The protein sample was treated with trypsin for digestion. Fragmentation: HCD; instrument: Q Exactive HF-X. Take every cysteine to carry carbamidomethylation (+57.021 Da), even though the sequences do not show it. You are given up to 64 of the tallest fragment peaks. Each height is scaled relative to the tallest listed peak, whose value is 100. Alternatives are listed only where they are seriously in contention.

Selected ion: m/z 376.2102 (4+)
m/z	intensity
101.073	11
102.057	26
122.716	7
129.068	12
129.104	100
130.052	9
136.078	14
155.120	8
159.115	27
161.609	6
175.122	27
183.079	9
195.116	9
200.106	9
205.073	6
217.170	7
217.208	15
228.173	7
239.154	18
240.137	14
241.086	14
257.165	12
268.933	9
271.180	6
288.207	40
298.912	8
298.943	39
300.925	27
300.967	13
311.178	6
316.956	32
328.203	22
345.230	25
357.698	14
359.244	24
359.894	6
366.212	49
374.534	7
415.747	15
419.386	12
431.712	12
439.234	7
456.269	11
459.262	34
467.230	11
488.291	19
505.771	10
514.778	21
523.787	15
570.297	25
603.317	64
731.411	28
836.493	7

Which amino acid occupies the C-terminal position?
Arginine, symbol R.

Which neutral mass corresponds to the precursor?
The m/z less the proton mass (1.00728), all multiplied by 4, is 1500.812 Da.

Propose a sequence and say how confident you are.
KQAQESVKDEAIR, secure

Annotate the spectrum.
603.317 is y5; 366.212 is y6²⁺; 288.207 is y2; 459.262 is y8²⁺; 731.411 is y6; 175.122 is y1; 102.057 is E immonium; 359.244 is y3; 328.203 is b3; 514.778 is y9-H2O²⁺; 488.291 is y4; 239.154 is b2-H2O; 523.787 is y9²⁺; 415.747 is y7²⁺; 240.137 is b2-NH3; 357.698 is y6-NH3²⁺; 257.165 is b2; 456.269 is b4; 101.073 is Q immonium; 200.106 is int. QA; 439.234 is b4-NH3; 228.173 is int. VK; 311.178 is b3-NH3; 271.180 is y2-NH3

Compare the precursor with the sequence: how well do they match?
+14.7 ppm, based on a calculated m/z of 376.2047.

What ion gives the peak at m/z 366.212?
m/z: 366.212 | Ion: y6²⁺ | Description: the last 6 residues (KDEAIR), charge 2+

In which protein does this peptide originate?
Small ribosomal subunit protein uS2 (rpsB, A0A1D2K665, Brochothrix thermosphacta), residues 74 to 86.